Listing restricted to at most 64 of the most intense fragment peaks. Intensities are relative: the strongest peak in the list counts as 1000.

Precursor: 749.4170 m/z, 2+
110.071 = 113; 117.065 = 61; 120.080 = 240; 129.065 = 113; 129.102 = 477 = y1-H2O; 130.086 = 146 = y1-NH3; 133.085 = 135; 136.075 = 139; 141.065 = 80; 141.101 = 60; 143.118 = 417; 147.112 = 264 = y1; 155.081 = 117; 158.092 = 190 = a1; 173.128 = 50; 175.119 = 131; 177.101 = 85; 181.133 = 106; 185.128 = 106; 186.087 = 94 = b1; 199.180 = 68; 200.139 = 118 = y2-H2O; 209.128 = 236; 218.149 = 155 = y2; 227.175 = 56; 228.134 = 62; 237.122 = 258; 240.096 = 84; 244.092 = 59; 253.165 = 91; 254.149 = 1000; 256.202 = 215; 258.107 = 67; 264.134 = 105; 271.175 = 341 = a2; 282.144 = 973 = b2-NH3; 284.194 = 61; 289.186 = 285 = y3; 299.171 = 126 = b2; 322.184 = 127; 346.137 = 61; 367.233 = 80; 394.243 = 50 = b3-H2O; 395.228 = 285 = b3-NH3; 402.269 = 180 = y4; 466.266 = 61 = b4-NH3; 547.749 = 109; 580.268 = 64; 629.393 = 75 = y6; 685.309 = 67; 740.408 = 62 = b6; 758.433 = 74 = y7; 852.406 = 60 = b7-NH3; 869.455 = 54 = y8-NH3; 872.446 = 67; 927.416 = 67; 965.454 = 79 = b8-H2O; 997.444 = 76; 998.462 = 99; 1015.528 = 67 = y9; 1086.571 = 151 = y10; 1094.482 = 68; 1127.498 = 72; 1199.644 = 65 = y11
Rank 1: [Carbamidomethyl]-QLLAEQENIIAAK
P(correct): 45%
Neutral mass: 1496.819 Da

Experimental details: Runs compare knockout and wild-type samples across two acquisition batches. The later batch pairs liver and lung samples from individual knockout and wild-type animals; the earlier batch splits samples into H and L groups. Proteolysis: trypsin. Fragmentation = HCD.